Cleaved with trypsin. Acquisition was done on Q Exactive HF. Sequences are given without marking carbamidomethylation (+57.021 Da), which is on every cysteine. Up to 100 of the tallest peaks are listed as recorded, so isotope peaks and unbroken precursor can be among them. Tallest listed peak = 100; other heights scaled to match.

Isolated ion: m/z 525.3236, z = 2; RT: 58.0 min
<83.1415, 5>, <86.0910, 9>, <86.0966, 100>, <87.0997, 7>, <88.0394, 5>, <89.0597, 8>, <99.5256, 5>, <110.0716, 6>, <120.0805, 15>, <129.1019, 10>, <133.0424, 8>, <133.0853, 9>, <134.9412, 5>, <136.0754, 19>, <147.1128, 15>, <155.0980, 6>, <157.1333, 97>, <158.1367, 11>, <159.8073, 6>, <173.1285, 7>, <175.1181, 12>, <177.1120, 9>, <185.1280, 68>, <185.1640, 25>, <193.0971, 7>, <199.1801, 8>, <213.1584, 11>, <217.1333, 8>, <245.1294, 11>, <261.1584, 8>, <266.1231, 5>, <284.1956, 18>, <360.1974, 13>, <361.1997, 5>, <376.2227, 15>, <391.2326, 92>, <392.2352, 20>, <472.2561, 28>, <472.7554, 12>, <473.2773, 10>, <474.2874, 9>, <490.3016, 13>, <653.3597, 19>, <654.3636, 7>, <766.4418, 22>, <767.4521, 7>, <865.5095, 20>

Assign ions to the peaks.
147.1128 y1, 391.2326 y3, 490.3016 y4, 653.3597 y5, 766.4418 y6, 865.5095 y7, 185.1280 b2, 284.1956 b3, 129.1019 y1-H2O, 473.2773 y4-NH3, 157.1333 a2, 185.1640 internal IV-CO, 213.1584 internal IV, 217.1333 internal PF-CO, 245.1294 internal PF, 376.2227 internal VLY, 86.0966 imm. L/I, 120.0805 imm. F, 136.0754 imm. Y, 87.0997 imm. L/I isotope, 158.1367 a2 isotope, 392.2352 y3 isotope, 654.3636 y5 isotope, 767.4521 y6 isotope

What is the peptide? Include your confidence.
AIVLYVPFK (confidence 0.99)

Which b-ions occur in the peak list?
b2 and b3.

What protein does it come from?
40S ribosomal protein S7 (CAUS1442_LOCUS8914, A0A6T6H372), residues 57 to 65.